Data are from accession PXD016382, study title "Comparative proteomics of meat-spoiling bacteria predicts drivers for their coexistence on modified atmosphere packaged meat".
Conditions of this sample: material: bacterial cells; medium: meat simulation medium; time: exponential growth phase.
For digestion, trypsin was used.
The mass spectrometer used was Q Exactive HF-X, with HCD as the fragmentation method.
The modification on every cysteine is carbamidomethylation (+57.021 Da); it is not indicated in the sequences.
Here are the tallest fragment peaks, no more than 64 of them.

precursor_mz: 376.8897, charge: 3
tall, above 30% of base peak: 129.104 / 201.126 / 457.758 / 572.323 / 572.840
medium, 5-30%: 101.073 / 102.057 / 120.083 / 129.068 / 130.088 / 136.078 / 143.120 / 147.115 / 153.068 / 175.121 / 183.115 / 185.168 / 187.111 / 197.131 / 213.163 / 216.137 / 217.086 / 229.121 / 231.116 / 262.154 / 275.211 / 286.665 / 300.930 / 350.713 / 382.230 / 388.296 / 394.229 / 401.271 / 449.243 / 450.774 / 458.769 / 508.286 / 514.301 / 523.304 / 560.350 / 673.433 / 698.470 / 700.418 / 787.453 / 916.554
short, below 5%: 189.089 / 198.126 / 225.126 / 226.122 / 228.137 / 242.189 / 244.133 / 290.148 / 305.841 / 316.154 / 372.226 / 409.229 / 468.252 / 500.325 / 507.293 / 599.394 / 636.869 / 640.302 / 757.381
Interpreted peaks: 175.121 is y1, 201.126 is a2, 229.121 is b2, 262.154 is y2, 286.665 is y5^2, 316.154 is internal-DIS, 350.713 is y6^2, 394.229 is y7^2, 450.774 is y8^2, 508.286 is y9^2, 572.323 is y5, 700.418 is y6, 787.453 is y7
Proposed sequence: IDISKPVNSR
How sure: 99%
Modifications: none | Elemental formula: C48H85N15O16 | Explained intensity: 26% | Backbone bonds with an ion: 7 of 9